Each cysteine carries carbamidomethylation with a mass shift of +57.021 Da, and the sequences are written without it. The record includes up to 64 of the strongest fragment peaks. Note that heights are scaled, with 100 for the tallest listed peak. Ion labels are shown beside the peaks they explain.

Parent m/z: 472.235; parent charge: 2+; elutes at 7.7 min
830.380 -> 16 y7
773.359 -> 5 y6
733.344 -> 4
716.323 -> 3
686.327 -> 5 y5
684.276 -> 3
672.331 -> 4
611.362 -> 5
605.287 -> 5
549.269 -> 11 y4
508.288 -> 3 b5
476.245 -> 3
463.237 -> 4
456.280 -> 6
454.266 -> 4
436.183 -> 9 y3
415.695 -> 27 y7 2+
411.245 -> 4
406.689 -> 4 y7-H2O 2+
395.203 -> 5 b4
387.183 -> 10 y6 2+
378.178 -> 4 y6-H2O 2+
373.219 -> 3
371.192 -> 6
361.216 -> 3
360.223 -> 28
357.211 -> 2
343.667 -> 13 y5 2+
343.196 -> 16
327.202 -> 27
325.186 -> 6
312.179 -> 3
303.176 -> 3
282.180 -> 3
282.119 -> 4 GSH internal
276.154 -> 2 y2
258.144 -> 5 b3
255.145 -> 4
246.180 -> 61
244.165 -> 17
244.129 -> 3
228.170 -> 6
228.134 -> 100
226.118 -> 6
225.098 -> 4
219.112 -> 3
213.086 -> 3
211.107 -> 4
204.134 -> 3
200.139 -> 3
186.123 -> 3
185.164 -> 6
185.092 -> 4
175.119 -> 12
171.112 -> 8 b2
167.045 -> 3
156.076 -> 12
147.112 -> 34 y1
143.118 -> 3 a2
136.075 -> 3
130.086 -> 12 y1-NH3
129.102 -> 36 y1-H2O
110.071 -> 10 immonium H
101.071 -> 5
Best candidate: IGSHLCEK
Est. probability: 99%
Modified residues: only the fixed ones; Explained intensity: 36%; Backbone bonds with an ion: 7 of 7; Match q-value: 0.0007; Precursor neutral mass: 942.455 Da; Residues the ladder does not order: none

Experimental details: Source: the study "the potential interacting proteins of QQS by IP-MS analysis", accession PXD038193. The sample material stems from Arabidopsis thaliana. The sample: material: anthers; time: flower stage 12-15; genotype: QQS overexpression (35S:QQS-Flag); extract: anti-FLAG immunoprecipitation. Digestion of the proteins employed trypsin. These are HCD spectra acquired on LTQ.